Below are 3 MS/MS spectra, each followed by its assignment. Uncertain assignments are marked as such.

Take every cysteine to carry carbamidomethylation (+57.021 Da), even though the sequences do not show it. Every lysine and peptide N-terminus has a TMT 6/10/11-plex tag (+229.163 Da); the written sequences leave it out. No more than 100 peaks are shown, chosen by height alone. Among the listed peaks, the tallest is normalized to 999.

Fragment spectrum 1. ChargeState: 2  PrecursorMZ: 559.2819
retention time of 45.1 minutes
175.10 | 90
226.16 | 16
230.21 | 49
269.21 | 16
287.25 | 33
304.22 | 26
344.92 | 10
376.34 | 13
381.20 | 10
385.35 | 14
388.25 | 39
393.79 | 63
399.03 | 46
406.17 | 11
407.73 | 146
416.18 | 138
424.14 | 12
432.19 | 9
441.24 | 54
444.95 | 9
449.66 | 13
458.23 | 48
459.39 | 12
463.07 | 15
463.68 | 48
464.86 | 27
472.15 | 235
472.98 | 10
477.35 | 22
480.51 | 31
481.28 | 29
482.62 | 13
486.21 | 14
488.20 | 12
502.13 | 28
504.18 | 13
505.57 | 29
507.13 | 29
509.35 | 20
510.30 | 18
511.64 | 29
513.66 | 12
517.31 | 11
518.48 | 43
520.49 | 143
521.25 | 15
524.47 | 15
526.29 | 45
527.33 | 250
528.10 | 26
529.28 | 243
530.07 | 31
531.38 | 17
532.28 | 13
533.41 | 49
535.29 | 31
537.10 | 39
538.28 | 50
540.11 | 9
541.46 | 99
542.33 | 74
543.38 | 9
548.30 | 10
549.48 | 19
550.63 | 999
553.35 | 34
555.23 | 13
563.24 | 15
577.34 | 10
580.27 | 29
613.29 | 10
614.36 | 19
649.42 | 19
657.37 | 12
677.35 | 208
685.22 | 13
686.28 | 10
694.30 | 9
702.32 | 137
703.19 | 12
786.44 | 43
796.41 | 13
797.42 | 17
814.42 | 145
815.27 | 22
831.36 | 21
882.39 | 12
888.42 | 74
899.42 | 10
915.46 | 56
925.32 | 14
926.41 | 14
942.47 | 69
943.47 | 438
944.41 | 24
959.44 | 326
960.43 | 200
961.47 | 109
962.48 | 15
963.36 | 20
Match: GEFNHER, fairly high, 90%
Protein match: Sodium/potassium-transporting ATPase subunit beta-1 (Atp1b1, P07340) | Protein positions: 137-143 | Order taken from the database: F3-N4
Assignments: 175.10 y1; 287.25 b1; 304.22 y2; 388.25 a2; 416.18 b2 or y6²⁺; 441.24 y3; 472.15 b6²⁺; 535.29 a3; 538.28 y4-NH3; 550.63 precursor-H2O²⁺; 677.35 b4; 702.32 y5; 703.19 y5 13C; 786.44 a5; 814.42 b5; 815.27 b5 13C; 831.36 y6; 915.46 a6; 943.47 b6; 944.41 b6 13C

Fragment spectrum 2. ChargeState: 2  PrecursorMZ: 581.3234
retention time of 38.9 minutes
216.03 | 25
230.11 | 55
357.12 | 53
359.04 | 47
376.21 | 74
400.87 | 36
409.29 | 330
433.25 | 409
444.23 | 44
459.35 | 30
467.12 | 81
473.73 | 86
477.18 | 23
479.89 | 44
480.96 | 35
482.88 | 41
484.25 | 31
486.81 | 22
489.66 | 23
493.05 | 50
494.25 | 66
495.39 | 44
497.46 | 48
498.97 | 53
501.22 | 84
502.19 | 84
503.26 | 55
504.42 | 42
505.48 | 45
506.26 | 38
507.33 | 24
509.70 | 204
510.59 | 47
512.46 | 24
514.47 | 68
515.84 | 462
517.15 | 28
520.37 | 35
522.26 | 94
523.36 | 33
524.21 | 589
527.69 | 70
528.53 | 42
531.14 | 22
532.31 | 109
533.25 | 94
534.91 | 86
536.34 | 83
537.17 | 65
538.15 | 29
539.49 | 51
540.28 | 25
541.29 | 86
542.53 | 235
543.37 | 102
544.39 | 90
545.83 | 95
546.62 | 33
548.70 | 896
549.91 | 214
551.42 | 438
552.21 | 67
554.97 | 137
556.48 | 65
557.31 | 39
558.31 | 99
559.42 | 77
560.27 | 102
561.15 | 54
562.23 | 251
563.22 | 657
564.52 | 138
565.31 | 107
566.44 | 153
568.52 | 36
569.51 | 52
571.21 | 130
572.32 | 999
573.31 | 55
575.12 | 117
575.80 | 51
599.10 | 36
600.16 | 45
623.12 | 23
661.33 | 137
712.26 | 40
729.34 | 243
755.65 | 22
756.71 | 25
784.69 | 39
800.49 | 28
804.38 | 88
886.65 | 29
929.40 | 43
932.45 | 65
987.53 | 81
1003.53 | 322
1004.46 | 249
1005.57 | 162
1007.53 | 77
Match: no reliable match

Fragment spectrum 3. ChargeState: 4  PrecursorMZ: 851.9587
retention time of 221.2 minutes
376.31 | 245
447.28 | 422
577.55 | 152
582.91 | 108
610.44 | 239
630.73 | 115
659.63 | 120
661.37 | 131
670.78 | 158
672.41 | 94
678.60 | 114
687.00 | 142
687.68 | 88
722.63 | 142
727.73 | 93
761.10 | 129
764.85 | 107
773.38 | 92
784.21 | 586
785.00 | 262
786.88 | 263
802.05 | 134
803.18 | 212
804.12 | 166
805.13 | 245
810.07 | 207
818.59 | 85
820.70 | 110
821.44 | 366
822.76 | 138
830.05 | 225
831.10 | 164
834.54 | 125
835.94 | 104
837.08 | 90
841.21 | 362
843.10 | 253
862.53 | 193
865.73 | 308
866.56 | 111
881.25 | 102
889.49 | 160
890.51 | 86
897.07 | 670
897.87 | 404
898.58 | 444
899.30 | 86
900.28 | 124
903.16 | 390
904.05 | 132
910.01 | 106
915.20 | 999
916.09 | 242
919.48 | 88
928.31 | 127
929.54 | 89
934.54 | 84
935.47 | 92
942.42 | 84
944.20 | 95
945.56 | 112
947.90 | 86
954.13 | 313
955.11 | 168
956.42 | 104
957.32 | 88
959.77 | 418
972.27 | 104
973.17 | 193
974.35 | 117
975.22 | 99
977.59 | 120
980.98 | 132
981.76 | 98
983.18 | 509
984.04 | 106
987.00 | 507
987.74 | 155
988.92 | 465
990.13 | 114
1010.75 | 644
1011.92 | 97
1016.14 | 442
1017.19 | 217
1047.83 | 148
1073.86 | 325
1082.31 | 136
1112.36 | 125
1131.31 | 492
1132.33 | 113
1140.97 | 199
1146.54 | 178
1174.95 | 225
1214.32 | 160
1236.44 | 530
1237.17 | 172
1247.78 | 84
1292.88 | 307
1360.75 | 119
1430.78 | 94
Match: YKEWVDQNSPVLLDDPILCDVAK, fairly high, 90%
Order taken from the database: Y1-V5, D6-S9, P10-V11, P16-I17, D20-V21
Assignments: 376.31 y1; 447.28 y2; 582.91 b5²⁺; 661.37 y4; 805.13 b9²⁺; 821.44 y5; 862.53 b3-NH3; 899.30 y14²⁺; 903.16 b11²⁺; 934.54 y6; 959.77 b12²⁺; 1016.14 b13²⁺; 1073.86 b14²⁺; 1131.31 b15²⁺; 1236.44 b17²⁺; 1292.88 b18²⁺

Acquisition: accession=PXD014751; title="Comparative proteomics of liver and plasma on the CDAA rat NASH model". The analysed material came from Rattus norvegicus. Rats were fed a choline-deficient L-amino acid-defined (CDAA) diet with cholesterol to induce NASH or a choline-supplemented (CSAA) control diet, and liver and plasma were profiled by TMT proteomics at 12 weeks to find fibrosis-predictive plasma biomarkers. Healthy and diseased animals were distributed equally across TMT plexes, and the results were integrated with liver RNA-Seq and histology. Experimental condition: strain: Han Wistar (RjHan:WI); time: 12 weeks on diet; diet: CDAA and CSAA animals mixed in one TMT plex. Enzyme: trypsin. MS2 spectra: CID, acquired on Orbitrap Fusion Lumos. MS2 resolution: low (0.5 m/z tolerance).